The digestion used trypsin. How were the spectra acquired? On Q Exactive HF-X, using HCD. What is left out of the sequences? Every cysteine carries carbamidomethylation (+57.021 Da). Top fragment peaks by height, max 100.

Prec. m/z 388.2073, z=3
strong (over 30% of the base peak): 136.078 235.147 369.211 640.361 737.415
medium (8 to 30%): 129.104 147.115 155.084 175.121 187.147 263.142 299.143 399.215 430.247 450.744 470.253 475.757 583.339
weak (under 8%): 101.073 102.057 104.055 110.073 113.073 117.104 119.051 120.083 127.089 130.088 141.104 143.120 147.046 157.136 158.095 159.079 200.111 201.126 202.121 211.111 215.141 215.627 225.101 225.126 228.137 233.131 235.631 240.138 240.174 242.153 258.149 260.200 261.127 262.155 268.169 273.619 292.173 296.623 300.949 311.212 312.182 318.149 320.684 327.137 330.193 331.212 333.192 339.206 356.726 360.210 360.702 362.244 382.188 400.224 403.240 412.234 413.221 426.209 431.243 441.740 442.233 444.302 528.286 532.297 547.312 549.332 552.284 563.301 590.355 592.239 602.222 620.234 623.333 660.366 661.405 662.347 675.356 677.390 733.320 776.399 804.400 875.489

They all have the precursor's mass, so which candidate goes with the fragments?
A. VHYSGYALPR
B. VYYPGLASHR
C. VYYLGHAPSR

Answer: B, VYYPGLASHR.

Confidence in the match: 90%
Annotated peaks: 110.07 is H immonium, 127.09 is int(PG-CO), 136.08 is Y immonium, 155.08 is int(PG), 158.10 is y1-NH3, 159.08 is int(AS), 175.12 is y1, 200.11 is y3²⁺, 225.10 is int(SH), 233.13 is int(YP-CO), 235.15 is a2, 235.63 is y4²⁺, 242.15 is int(GLA), 261.13 is int(YP), 263.14 is b2, 268.17 is int(PGL), 292.17 is y5²⁺, 299.14 is int(YY-CO), 312.18 is y2, 318.15 is int(YPG), 320.68 is y6²⁺, 327.14 is int(YY), 339.21 is int(PGLA), 360.21 is y7-H2O²⁺, 360.70 is y7-NH3²⁺, 369.21 is y7²⁺, 382.19 is y3-NH3, 399.22 is y3, 426.21 is b3, 441.74 is y8-H2O²⁺, 442.23 is y8-NH3²⁺, 450.74 is y8²⁺, 470.25 is y4, 563.30 is int(PGLASH), 583.34 is y5, 623.33 is y6-NH3, 640.36 is y6, 675.36 is b6-H2O, 737.42 is y7